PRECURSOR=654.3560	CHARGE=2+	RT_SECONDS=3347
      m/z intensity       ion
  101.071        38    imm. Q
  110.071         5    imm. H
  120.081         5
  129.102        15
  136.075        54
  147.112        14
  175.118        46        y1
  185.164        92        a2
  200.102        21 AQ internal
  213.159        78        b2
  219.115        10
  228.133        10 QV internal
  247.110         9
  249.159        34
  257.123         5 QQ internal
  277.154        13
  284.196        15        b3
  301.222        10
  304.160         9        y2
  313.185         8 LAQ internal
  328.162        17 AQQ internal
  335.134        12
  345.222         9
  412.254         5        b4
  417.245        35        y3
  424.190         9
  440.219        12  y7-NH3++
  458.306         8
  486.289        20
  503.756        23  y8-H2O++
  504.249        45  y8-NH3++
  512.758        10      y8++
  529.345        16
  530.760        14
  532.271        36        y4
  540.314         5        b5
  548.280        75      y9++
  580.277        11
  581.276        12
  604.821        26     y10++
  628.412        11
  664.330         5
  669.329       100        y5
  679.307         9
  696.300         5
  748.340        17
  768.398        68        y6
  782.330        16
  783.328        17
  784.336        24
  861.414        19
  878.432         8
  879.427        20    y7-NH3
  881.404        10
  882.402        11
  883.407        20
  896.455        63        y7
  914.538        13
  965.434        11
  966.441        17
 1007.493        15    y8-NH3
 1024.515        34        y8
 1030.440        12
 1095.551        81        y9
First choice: VLAQQVHDLER (firm, 99%)
Monoisotopic mass: 1306.6993 Da | Precursor mass error: -1.5 ppm | Share of listed intensity explained: 67% | Cleavages seen: 10 of 10 | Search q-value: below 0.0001 | Precursor neutral mass: 1306.697 Da | Order not shown by the fragments: none
Another precursor seems to contribute: LYM(ox)VSDASGSMK, charge 2, m/z 652.80; its peaks: y1 147.112, b2 277.154, b3 424.190, y6 580.277, y8 782.330, y9 881.404

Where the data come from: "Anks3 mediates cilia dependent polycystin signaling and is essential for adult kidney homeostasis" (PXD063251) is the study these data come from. Sample source (organism): Mus musculus. Experimental condition: strain: Pkd1 flox/flox; Pax8rtTA; TetOCre; material: primary kidney cell culture; extract: anti-Anks3 immunoprecipitate, 75 kDa gel band. Protein digestion was performed with trypsin. Mass spectrometer used: Q Exactive Plus.